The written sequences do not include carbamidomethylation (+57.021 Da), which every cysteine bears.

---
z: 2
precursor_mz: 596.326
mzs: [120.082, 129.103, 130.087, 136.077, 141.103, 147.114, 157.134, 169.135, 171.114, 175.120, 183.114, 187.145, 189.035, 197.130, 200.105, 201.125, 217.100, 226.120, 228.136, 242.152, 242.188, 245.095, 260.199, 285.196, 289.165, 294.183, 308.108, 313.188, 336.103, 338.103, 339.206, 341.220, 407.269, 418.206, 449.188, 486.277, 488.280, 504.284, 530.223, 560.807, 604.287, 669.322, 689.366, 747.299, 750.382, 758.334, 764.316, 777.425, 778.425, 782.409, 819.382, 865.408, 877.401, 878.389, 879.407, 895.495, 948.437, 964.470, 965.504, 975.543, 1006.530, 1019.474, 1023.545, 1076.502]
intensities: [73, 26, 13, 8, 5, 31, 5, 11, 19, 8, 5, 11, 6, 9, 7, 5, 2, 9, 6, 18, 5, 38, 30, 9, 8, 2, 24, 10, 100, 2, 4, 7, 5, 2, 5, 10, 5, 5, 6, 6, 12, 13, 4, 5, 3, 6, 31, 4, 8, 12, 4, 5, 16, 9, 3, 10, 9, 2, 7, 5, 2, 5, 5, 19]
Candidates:
* APQLLSSSNFK: almost certain
Monoisotopic mass: 1190.6295 Da
Matched intensity: 27%
Bonds covered: 7 of 10
Observed mass: 1190.637 Da
Order not fixed by the main ion series: S6-N9
Annotation: 120.082 = imm. F, 129.103 = y1-H2O, 130.087 = y1-NH3, 141.103 = a2, 147.114 = y1, 294.183 = y2, 339.206 = int PQL, 560.807 = y10^2, 669.322 = y6, 782.409 = y7, 895.495 = y8, 1006.530 = y9-NH3, 1023.545 = y9

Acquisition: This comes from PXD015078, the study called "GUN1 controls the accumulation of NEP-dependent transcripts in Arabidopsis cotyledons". Sample source (organism): Arabidopsis thaliana. The digestion used trypsin. The instrument used was Q Exactive.